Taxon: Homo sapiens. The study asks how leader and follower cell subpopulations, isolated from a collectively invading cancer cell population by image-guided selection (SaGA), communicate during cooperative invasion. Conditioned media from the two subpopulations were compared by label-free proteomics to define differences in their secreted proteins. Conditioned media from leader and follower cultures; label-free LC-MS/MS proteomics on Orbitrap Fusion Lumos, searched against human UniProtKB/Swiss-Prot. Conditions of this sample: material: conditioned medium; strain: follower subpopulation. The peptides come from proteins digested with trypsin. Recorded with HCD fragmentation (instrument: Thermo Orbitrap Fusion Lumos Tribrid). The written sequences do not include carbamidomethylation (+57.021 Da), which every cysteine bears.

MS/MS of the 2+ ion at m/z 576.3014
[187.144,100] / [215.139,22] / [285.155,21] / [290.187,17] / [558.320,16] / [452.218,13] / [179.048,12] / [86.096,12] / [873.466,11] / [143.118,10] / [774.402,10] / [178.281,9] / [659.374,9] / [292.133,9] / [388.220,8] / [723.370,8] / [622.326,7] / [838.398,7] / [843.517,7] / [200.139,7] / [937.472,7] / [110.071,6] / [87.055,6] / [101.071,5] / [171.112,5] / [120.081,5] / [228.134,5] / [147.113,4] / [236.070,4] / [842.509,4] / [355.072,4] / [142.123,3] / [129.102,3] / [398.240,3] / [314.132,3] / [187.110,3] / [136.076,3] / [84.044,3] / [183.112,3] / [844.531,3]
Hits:
1. TIVDTGIGM[Oxidation]TK (confidence 0.50)
2. TLVDTGIGM[Oxidation]TK (confidence 0.50)
The I/L forms fit the peaks equally well.
Measured neutral mass: 1150.588 Da
Peak assignments (top candidate):
[187.144,100] (a2) / [215.139,22] (b2) / [285.155,21] (?) / [290.187,17] (?) / [558.320,16] (?) / [452.218,13] (y4) / [179.048,12] (?) / [86.096,12] (immonium L/I) / [873.466,11] (y9-CH4SO) / [143.118,10] (internal-GI-CO) / [774.402,10] (y8-CH4SO) / [178.281,9] (?) / [659.374,9] (y7-CH4SO) / [292.133,9] (?) / [388.220,8] (y4-CH4SO) / [723.370,8] (y7) / [622.326,7] (y6) / [838.398,7] (y8) / [843.517,7] (?) / [200.139,7] (?) / [937.472,7] (y9) / [110.071,6] (?) / [87.055,6] (?) / [101.071,5] (?) / [171.112,5] (internal-GI) / [120.081,5] (?) / [228.134,5] (internal-GIG) / [147.113,4] (y1) / [236.070,4] (?) / [842.509,4] (?) / [355.072,4] (?) / [142.123,3] (?) / [129.102,3] (y1-H2O) / [398.240,3] (?) / [314.132,3] (?) / [187.110,3] (?) / [136.076,3] (?) / [84.044,3] (?) / [183.112,3] (?) / [844.531,3] (?)